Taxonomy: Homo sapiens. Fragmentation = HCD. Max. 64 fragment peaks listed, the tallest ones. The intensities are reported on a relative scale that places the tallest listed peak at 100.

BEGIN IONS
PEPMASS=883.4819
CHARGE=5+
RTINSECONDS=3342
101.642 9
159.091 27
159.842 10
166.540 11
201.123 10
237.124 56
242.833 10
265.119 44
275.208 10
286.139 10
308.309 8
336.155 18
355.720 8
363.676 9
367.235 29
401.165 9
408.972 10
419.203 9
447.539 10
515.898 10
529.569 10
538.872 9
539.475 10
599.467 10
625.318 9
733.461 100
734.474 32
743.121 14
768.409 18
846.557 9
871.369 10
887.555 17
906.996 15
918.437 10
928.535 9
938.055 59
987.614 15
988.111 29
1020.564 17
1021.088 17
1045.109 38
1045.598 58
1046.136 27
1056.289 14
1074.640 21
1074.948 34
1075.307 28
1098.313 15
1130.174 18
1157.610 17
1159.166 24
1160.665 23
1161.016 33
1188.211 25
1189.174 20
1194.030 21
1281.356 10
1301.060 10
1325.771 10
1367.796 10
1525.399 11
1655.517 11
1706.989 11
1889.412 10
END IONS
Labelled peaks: 275.208 y(2) +KK | 733.461 y(6) | 367.235 y(6)^2 | 938.055 y(16)^2 | 1045.109 y(18)^2 +DV | 1130.174 y(20)^2 +GL | 265.119 b(2) +TY | 336.155 b(3) +A | 237.124 a(2) | 286.139 int(GLD) | 159.091 immonium W
Rank 1: TYAQGGQQTWAPERPLVGVNGLDVTSLRPFDLVIPFTIKK at M+1, speculative, 35%; else TYAQGGQQTWAPERPLVGVN(deam)GLDVTSLRPFDLVIPFTIKK, speculative, 20%; else something unlisted, tentative, 45%
Neutral mass: 4412.373 Da (M+1 peak)